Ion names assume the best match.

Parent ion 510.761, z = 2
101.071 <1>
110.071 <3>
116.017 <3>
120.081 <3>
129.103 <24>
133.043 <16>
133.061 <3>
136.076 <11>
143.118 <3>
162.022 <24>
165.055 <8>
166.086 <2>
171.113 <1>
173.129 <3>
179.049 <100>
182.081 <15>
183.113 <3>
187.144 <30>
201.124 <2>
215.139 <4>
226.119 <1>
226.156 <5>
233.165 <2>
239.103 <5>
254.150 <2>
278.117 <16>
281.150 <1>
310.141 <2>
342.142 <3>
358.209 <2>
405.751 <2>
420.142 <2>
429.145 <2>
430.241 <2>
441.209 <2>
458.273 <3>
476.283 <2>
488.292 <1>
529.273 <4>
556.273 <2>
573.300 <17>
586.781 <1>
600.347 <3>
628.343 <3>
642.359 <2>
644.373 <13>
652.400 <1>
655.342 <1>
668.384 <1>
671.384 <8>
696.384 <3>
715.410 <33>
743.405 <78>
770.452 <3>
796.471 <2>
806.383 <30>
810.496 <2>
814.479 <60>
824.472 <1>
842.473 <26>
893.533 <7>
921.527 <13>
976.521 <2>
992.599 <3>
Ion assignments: 179.05 [y1] | 278.12 [y2] | 806.38 [y7] | 215.14 [b2] | 458.27 [b4] | 573.30 [b5] | 743.41 [b7] | 842.47 [b8] | 556.27 [b5-NH3] | 655.34 [b6-NH3] | 187.14 [a2] | 715.41 [a7] | 814.48 [a8] | 143.12 [int VA-CO] | 171.11 [int VA] | 173.13 [int IS-CO] | 183.11 [int IS-H2O] | 201.12 [int IS] | 133.04 [imm C(cam)]
Possible peptides:
1. TISRDVAVC[Carbamidomethyl]	high
Modifications: carbamidomethylation on C9 | Monoisotopic mass: 1019.5070 Da | Explained intensity: 68% | Protein: Pyruvate kinase (pyk-1, B7WNA0) | Precursor neutral mass: 1019.507 Da | Specificity: one end was not made by the enzyme | Order not fixed by the main ion series: T1-I2, S3-R4, V6-A7

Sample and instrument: Source species: Caenorhabditis elegans. Sample conditions: strain: syp-4::ha(ie29); gfp::cosa-1(meIs8); genotype: HA-tagged SYP-4, GFP-tagged COSA-1; material: meiotic nuclei from germline; time: young adult (48 hours after L1); medium: peptone-enriched nematode growth medium with E. coli OP50; treatment: bait: anti-HA antibody (SYP-4::HA); extract: anti-HA immunoprecipitation, in-gel digestion. The digesting enzyme was chymotrypsin.